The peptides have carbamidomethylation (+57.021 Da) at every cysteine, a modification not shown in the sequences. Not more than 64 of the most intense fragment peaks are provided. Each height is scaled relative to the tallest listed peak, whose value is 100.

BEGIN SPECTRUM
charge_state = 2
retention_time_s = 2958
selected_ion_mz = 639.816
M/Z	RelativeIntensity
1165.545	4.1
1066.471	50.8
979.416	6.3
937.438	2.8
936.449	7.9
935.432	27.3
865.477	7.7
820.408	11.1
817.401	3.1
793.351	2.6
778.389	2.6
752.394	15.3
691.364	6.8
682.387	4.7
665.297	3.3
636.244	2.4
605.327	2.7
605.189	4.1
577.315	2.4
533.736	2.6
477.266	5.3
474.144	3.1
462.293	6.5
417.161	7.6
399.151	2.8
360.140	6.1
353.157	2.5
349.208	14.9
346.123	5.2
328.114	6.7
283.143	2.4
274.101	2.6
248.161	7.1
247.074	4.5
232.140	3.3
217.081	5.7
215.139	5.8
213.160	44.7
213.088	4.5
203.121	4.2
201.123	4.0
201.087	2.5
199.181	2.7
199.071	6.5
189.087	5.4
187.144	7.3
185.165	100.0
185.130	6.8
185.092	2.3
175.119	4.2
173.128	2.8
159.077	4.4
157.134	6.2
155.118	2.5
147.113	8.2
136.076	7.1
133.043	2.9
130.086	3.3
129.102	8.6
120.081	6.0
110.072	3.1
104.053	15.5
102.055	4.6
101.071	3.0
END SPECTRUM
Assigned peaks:
102.055  E immonium
104.053  M immonium
129.102  y1-18
130.086  y1-17
147.113  y1
185.165  a2
187.144  internal IT-28
213.160  b2
215.139  internal IT
247.074  internal MD
248.161  y2
349.208  y3
462.293  y4
474.144  internal DEND
533.736  y9^2
577.315  y5
691.364  y6
820.408  y7
935.432  y8
1066.471  y9
1165.545  y10
Peptide call: LVMDENDITTK
Estimated confidence: 99%
Other possibilities: none found
Intensity explained: 63%
Precursor neutral mass: 1277.617 Da
Residues whose order the peaks leave open: none

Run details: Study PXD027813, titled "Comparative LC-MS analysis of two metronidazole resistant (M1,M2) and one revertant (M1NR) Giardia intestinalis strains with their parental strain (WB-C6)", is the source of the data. Derived from Giardia lamblia ATCC 50803. Recorded for this sample: material: trophozoite cells; medium: TYI-S-33; strain: WB-C6; genotype: parental, metronidazole sensitive. Enzymatic digestion was performed using trypsin. Which instrument and fragmentation? Q Exactive Plus and HCD.